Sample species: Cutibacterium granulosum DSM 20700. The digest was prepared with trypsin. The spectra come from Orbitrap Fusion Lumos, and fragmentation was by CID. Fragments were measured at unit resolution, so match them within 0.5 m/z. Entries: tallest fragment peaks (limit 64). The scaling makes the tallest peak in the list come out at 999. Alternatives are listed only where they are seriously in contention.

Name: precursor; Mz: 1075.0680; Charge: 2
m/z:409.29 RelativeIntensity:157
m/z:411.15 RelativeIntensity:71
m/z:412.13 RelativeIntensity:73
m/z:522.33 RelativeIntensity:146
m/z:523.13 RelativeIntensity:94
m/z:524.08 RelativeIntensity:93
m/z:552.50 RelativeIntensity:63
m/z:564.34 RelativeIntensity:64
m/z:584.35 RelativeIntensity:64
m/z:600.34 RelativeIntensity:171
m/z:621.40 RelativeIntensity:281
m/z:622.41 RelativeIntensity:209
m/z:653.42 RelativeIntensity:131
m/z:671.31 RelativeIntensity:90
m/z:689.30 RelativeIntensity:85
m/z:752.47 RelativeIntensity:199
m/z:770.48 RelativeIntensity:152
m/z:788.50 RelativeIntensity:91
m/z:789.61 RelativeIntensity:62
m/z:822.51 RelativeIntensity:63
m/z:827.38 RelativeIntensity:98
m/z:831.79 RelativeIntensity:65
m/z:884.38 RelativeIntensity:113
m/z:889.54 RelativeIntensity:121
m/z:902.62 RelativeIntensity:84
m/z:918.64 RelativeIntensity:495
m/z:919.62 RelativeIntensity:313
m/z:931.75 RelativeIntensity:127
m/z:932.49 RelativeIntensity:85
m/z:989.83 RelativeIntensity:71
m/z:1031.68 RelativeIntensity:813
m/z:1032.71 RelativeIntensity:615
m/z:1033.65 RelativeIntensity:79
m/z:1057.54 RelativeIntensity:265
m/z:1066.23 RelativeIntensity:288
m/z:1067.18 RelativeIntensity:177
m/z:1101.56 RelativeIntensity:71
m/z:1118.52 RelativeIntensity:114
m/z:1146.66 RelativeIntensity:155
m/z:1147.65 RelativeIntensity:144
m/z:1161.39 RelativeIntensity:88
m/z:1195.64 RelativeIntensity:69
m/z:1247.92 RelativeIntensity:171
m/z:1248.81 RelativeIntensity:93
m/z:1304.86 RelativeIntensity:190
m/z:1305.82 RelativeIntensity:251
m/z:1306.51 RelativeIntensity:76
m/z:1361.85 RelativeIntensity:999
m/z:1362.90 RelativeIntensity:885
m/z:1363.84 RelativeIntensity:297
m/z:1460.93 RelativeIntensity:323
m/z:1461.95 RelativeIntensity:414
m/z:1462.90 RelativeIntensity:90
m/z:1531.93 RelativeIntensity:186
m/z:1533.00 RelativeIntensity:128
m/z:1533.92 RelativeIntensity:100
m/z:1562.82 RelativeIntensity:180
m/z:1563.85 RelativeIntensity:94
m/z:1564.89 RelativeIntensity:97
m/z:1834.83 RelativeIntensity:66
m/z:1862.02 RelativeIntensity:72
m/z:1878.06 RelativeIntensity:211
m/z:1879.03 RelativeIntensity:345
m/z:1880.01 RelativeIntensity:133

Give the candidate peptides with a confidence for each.
TADAASTAVGGTDLPTVVLHPR (0.99)

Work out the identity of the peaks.
y3: 409.29
b5-H2O: 412.13
y4: 522.33
b7-H2O: 600.34
y5: 621.40
b8-H2O: 671.31
b8: 689.30
b9-H2O: 770.48
b9: 788.50
b10-H2O: 827.38
b11: 902.62
y8: 918.64
y8 13C: 919.62
y19++: 931.75
y9: 1031.68
y9 13C: 1032.71
p-H2O++: 1066.23
b13-NH3: 1101.56
b13: 1118.52
y10: 1146.66
y11: 1247.92
y11 13C: 1248.81
y12: 1304.86
y13: 1361.85
y13 13C: 1362.90
y14: 1460.93
y15: 1531.93
y15 13C: 1533.00
y19: 1862.02
b20: 1878.06

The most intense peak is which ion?
At m/z 1361.85: y13, corresponding to the last 13 residues (GGTDLPTVVLHPR), charge 1+.

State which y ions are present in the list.
y3, y4, y5, y8, y9, y10, y11, y12, y13, y14, y15 and y19.